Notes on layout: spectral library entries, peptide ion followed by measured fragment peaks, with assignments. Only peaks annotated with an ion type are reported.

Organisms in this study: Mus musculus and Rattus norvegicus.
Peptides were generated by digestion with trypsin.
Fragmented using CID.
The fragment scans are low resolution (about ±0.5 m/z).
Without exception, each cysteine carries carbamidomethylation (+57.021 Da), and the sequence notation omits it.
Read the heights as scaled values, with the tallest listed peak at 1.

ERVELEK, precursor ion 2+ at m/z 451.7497
<peaks>
129.10 | 0.06 "y1-H2O"
130.03 | 0.09 "y1-NH3"
147.05 | 0.14 "y1"
258.08 | 0.16 "a2 or y2-H2O"
269.16 | 0.03 "b2-NH3"
276.19 | 0.05 "y2"
286.19 | 0.05 "b2"
385.22 | 0.05 "b3"
387.18 | 0.56 "y6^2+"
389.22 | 0.21 "y3"
486.23 | 0.05 "a4"
496.19 | 0.13 "b4-H2O"
500.28 | 0.03 "y4-H2O"
514.21 | 0.41 "b4"
518.19 | 0.05 "y4"
609.37 | 0.13 "b5-H2O"
617.41 | 0.08 "y5"
627.31 | 0.56 "b5"
628.39 | 0.04 "b5 iso1"
728.40 | 0.12 "a6"
738.33 | 0.23 "b6-H2O"
756.38 | 1.00 "b6"
757.40 | 0.05 "b6 iso1"
</peaks>
Match confidence: confident

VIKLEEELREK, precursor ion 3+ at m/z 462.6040
<peaks>
185.12 | 0.09 "a2"
213.17 | 0.02 "b2"
273.29 | 0.03 "y4^2+"
420.89 | 0.62 "b7^2+"
432.44 | 0.04 "y3"
523.45 | 0.23 "y8^2+"
545.35 | 0.04 "y4"
578.60 | 0.12 "y9-H2O^2+"
587.49 | 1.00 "y9^2+"
620.65 | 0.02 "b10^2+"
644.06 | 0.22 "y10^2+"
</peaks>
Match confidence: confident